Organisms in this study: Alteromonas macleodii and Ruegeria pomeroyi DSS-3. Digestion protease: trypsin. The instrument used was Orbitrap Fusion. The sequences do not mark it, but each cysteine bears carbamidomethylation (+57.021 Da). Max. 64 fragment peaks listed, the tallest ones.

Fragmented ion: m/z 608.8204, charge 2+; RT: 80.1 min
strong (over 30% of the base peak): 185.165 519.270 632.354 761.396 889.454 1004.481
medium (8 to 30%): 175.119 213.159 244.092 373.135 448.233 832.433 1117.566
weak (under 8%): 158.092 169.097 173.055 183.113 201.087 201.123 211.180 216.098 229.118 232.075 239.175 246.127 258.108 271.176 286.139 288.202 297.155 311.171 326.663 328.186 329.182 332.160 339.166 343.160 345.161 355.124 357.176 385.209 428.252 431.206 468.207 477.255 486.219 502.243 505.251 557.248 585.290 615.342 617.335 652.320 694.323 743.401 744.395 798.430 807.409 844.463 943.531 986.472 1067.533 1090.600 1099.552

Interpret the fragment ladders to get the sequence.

The precursor sits at m/z 608.8204 with charge 2+, so the neutral mass is 1215.626 Da.

Take water plus a proton (19.018) as the start and read the y series from the C-terminus:
y1 175.119: +156.101 = R
y2 288.202: +113.083 = L/I
y3 448.233: +160.031 = C(+57.02)
y4 519.270: +71.037 = A
y5 632.354: +113.084 = L/I
y6 761.396: +129.042 = E
y7 832.433: +71.037 = A
y8 889.454: +57.021 = G
y9 1004.481: +115.027 = D
y10 1117.566: +113.085 = L/I
Mass difference, last y ion to MH+: 99.07 = V

b ladder, read from the N-terminal end, beginning with a proton (1.007):
b2 213.159: +212.152 = a gap consistent with L/I + V
b3 328.186: +115.027 = D
b4 385.209: +57.023 = G
b6 585.290: +200.081 = a gap consistent with A + E

The matched sequence, VLDGAEIACIR, has a theoretical mass of 1215.628 Da. These steps cannot tell L from I.

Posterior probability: 99%
Fragment annotation:
y1-NH3 158.092
internal DG 173.055
y1 175.119
a2 185.165
internal AE 201.087
internal LD-CO 201.123
b2 213.159
internal LD 229.118
internal AC 232.075
internal DGA 244.092
internal GAE 258.108
y2-NH3 271.176
internal LDG 286.139
y2 288.202
b3 328.186
internal IAC 345.161
internal LDGA 357.176
internal DGAE 373.135
b4 385.209
y3-NH3 431.206
y3 448.233
y4-NH3 502.243
y4 519.270
b6 585.290
y5 632.354
y6 761.396
y7 832.433
y8 889.454
y9-H2O 986.472
y9 1004.481
y10-H2O 1099.552
y10 1117.566
Likely also present: VSQNHQLIPAYLGAANHGNGLTR (4+, m/z 608.57): y6 617.335, b6 694.323, b7 807.409, y11 1067.533